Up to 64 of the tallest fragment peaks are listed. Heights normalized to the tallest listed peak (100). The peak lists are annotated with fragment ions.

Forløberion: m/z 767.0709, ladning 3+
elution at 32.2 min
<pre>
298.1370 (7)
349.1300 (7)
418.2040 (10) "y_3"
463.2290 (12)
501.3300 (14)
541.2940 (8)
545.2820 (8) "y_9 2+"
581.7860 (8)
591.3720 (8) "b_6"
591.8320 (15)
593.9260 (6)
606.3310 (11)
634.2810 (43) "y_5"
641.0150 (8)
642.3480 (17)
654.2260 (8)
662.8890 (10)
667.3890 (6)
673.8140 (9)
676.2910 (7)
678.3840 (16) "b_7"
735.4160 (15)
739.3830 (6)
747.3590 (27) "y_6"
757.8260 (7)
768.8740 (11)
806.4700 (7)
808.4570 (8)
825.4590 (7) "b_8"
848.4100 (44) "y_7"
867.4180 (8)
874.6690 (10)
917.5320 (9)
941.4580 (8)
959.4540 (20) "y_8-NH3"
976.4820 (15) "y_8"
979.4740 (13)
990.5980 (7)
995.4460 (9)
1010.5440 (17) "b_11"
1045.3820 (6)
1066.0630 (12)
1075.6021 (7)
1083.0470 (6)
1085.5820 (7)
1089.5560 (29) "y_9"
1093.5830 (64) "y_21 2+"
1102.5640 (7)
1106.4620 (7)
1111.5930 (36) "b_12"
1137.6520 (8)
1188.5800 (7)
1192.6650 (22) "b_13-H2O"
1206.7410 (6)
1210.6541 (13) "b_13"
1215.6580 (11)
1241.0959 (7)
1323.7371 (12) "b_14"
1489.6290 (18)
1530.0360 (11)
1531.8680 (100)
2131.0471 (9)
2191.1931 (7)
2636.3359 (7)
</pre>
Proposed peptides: {"IAVIGHSFGGATVIQTLSEDQR": 0.99}
Modified residues: none | Molecular formula: C100H163N29O33 | Calculated mass: 2298.1968 Da | Precursor mass error: -2.6 ppm | Explained intensity: 43% | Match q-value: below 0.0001 | From protein: Platelet-activating factor acetylhydrolase (PLA2G7, Q13093) | Species: Homo sapiens

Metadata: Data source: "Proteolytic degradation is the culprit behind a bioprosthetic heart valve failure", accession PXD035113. The sample comes from Homo sapiens. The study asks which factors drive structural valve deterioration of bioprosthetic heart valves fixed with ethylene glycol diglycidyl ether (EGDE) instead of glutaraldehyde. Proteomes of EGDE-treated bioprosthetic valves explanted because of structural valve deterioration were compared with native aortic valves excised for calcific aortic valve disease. The digestion used trypsin. Instrument used: maXis.